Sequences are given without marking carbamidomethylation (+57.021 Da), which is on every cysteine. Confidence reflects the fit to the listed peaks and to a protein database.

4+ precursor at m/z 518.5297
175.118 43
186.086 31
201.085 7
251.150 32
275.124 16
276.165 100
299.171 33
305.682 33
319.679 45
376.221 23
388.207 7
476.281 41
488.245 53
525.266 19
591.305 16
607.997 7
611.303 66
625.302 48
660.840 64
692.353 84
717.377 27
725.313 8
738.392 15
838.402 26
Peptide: IHHHLLVGENTKTDSITR
Certainty: 0.99
Chemical formula: C89H147N29O28; Theoretical neutral mass: 2070.0970 Da; Precursor error: -3.5 ppm; Share of listed intensity explained: 69%; Cleavages seen: 11 of 17; Protein: Bifunctional chorismate mutase/prephenate dehydratase (pheA, Q88M06); Location: 178-195; Species: Pseudomonas putida; Neutral mass: 2070.090 Da
Annotation: 175.118 [y1]; 276.165 [y2]; 476.281 [y4]; 591.305 [y5]; 692.353 [y6]; 611.303 [y11(2+)]; 660.840 [y12(2+)]; 717.377 [y13(2+)]; 251.150 [b2]; 388.207 [b3]; 525.266 [b4]; 319.679 [b5(2+)]; 376.221 [b6(2+)]; 275.124 [internal HH]

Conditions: Sampled organism(s): Pseudomonas putida KT2440. Conditions of this sample: strain: PaW85 (KT2440 isogenic); material: whole cells; genotype: rluA deletion; medium: M9 glucose + casamino acids; time: mid-log phase. Enzymatic digestion was performed using trypsin. Acquisition instrument: LTQ Orbitrap XL.